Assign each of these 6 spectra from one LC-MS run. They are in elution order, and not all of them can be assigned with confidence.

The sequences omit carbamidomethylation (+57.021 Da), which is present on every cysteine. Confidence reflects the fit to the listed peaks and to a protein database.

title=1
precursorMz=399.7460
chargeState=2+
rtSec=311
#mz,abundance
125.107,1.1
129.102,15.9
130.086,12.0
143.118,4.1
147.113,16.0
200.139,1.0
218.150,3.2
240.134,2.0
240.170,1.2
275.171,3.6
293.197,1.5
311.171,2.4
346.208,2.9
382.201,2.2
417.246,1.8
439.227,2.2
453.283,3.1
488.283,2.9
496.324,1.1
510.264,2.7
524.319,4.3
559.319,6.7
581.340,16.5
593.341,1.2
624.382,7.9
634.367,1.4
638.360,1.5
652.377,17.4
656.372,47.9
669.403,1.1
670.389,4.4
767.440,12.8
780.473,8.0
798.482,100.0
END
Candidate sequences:
1. KNPGIAAK [0.55]
Labelled peaks: 129.102 y1-H2O, 130.086 y1-NH3, 147.113 y1, 200.139 y2-H2O, 218.150 y2, 581.340 b6, 624.382 a7, 634.367 b7-H2O, 652.377 b7, 670.389 y7, 798.482 precursor

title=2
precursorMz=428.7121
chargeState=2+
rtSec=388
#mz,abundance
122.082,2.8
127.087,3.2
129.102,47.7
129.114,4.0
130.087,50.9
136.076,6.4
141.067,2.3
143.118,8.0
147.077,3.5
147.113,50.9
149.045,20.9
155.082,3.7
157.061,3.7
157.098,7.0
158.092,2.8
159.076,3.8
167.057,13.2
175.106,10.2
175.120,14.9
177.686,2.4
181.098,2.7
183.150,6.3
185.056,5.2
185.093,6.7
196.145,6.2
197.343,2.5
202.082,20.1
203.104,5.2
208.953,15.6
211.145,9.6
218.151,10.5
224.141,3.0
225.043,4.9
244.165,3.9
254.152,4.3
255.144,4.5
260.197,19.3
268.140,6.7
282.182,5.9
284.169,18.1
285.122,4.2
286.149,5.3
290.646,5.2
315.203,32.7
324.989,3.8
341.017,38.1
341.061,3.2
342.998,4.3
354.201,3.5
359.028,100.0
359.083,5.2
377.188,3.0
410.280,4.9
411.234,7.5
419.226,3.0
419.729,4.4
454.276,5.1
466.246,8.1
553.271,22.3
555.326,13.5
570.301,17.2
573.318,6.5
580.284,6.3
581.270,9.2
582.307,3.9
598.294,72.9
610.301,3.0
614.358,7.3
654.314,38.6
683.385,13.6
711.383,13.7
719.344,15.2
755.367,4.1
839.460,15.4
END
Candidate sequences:
1. TTTSYQR [0.90]
Calculated mass: 855.4086 Da; Share of listed intensity explained: 15%
Labelled peaks: 129.114 Imm-R, 136.076 Imm-Y, 158.092 y1-NH3, 175.106 a2, 175.120 y1, 185.093 b2-H2O, 203.104 b2, 268.140 y4-H2O++, 286.149 y2-NH3, 466.246 y3, 553.271 y4, 654.314 y5, 755.367 y6

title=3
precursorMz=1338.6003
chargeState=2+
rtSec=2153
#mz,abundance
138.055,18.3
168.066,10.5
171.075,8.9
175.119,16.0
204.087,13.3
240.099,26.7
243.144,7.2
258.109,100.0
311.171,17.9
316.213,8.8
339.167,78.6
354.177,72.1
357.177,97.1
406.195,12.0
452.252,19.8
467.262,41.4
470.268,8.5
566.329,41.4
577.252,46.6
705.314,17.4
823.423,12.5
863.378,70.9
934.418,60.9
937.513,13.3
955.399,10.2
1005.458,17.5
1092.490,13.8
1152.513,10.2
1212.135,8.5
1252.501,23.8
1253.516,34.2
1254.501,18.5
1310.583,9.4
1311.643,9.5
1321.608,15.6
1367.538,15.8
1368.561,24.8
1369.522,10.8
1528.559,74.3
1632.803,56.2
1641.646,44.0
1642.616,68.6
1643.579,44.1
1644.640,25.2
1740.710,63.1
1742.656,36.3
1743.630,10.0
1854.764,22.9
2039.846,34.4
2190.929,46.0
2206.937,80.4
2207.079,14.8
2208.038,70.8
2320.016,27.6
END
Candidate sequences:
1. EQVLPAGQIVNCDCSAAGTQGNACR [0.99]
Calculated mass: 2675.1850 Da; Share of listed intensity explained: 57%
Labelled peaks: 175.119 y1, 240.099 b2-H2O, 258.109 b2, 339.167 b3-H2O, 354.177 internal PAGQ, 357.177 b3, 406.195 y3, 452.252 b4-H2O, 467.262 internal PAGQI, 470.268 b4, 566.329 internal PAGQIV, 577.252 y5, 705.314 y6, 823.423 b8, 863.378 y8, 934.418 y9, 1005.458 y10, 1092.490 y11, 1252.501 y12, 1367.538 y13, 1641.646 y15, 1740.710 y16, 2206.937 y21, 2320.016 y22

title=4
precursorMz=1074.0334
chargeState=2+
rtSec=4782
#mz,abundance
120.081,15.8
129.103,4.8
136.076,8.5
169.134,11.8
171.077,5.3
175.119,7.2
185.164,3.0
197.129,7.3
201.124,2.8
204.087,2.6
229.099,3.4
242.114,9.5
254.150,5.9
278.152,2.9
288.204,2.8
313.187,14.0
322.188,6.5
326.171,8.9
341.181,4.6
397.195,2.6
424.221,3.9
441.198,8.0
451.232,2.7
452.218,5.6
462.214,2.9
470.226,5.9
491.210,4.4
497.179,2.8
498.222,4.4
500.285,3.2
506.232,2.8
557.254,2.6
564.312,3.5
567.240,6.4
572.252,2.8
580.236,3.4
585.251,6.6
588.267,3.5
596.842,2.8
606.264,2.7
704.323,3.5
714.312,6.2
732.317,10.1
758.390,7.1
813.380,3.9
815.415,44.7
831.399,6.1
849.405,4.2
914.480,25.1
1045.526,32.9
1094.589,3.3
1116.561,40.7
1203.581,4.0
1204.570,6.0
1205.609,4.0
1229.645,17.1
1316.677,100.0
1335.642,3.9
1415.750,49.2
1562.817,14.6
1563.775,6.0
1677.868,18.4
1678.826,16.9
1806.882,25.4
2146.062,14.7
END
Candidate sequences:
1. SGPVEDFVSLAMVGGHLEFR [0.99]
Calculated mass: 2146.0517 Da; Share of listed intensity explained: 83%
Labelled peaks: 120.081 Imm-F, 169.134 internal PV-CO, 175.119 y1, 197.129 internal PV, 201.124 internal SL, 242.114 b3, 254.150 internal GPV, 313.187 a4, 322.188 y2, 326.171 internal PVE, 341.181 b4, 441.198 internal PVED, 451.232 y3, 452.218 b5-H2O, 470.226 b5, 491.210 internal VEDF, 557.254 a6, 564.312 y4, 567.240 b6-H2O, 585.251 b6, 588.267 internal PVEDF, 704.323 a7, 714.312 b7-H2O, 732.317 b7, 758.390 y6, 813.380 b8-H2O, 815.415 y7, 831.399 b8, 914.480 y8, 1045.526 y9, 1116.561 y10, 1229.645 y11, 1316.677 y12, 1415.750 y13, 1562.817 y14, 1677.868 y15, 1678.826 b17-H2O, 1806.882 y16

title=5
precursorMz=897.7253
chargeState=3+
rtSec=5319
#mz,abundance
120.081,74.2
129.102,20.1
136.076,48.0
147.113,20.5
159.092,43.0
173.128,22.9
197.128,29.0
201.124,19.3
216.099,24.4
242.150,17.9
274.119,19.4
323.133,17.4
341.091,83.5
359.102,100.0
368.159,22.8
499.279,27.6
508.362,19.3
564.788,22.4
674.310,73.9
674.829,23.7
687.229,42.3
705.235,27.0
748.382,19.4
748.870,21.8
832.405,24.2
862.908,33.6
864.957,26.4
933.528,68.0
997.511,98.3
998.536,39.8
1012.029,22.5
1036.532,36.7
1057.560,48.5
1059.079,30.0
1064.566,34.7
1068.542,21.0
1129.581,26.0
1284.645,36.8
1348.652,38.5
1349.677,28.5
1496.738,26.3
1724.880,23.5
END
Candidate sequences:
1. [-17.0265]-QSCMNTFASWFGYMPLIHSQM[+15.9949]R [0.90]
Calculated mass: 2690.1538 Da; Share of listed intensity explained: 54%
Labelled peaks: 120.081 Imm-F, 136.076 Imm-Y, 159.092 Imm-W, 216.099 internal NT, 274.119 internal SW, 341.091 b3-H2O, 359.102 b3, 368.159 internal FGY, 564.788 y9++, 674.310 y5, 674.829 y11++, 687.229 b6-H2O, 705.235 b6, 832.405 y13-H2O++, 933.528 y8-CH4SO, 1064.566 y9-CH4SO, 1284.645 y11-CH4SO, 1348.652 y11

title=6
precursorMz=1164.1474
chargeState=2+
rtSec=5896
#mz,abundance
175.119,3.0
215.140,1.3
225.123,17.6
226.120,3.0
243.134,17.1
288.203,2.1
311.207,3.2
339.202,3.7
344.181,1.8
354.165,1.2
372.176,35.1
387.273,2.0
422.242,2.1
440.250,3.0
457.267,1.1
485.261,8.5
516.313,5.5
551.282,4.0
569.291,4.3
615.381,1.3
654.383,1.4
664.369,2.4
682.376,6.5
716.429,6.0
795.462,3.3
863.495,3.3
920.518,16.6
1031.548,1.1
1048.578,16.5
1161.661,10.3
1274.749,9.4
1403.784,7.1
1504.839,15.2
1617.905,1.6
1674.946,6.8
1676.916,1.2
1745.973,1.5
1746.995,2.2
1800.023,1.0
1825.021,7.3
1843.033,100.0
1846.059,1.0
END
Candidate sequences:
1. [+42.0106]-SIEIPAGLTELLQGFTVEVLR [0.99]
Calculated mass: 2326.2784 Da; Share of listed intensity explained: 92%
Labelled peaks: 175.119 y1, 215.140 a2, 225.123 b2-H2O, 226.120 internal PAG, 243.134 b2, 288.203 y2, 339.202 internal IPAG, 344.181 a3, 354.165 b3-H2O, 372.176 b3, 387.273 y3, 440.250 internal PAGLT, 457.267 a4, 485.261 b4, 516.313 y4, 569.291 internal PAGLTE, 615.381 y5, 716.429 y6, 863.495 y7, 920.518 y8, 1031.548 y9-NH3, 1048.578 y9, 1161.661 y10, 1274.749 y11, 1403.784 y12, 1504.839 y13, 1617.905 y14, 1674.946 y15, 1745.973 y16, 1825.021 y17-H2O, 1843.033 y17

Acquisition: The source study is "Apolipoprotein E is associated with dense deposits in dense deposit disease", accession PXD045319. The sample analysed here came from Homo sapiens. Conditions of this sample: material: laser-microdissected glomeruli (FFPE kidney biopsy). Enzyme: trypsin.